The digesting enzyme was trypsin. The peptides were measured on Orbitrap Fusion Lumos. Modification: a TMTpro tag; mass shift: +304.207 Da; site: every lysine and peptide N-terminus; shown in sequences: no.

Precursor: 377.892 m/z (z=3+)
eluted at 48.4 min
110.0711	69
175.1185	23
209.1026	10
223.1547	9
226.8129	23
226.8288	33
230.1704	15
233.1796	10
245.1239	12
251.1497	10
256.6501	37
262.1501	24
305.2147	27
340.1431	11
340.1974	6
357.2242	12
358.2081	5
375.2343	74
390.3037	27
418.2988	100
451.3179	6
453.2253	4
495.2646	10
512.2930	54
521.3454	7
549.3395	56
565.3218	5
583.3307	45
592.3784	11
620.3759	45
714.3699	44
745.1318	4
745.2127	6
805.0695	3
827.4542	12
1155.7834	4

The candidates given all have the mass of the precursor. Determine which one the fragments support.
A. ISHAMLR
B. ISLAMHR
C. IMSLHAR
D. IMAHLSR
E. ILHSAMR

Answer: D
Ion matches (b and y): 3 for A, 3 for B, 5 for C, 10 for D and 3 for E.

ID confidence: 99%
Annotated peaks:
| m/z | ion |
|---|---|
| 110.0711 | immonium H |
| 175.1185 | y(1) |
| 209.1026 | int. AH |
| 223.1547 | int. HL-CO |
| 245.1239 | y(2)-NH3 |
| 251.1497 | int. HL |
| 256.6501 | y(4)²⁺ |
| 262.1501 | y(2) |
| 305.2147 | tag ion |
| 340.1431 | int. MAH |
| 357.2242 | y(3)-H2O |
| 358.2081 | y(3)-NH3 |
| 375.2343 | y(3) |
| 390.3037 | a(1) |
| 418.2988 | b(1) |
| 453.2253 | int. MAHL |
| 495.2646 | y(4)-NH3 |
| 512.2930 | y(4) |
| 521.3454 | a(2) |
| 549.3395 | b(2) |
| 565.3218 | y(5)-H2O |
| 583.3307 | y(5) |
| 592.3784 | a(3) |
| 620.3759 | b(3) |
| 714.3699 | y(6) |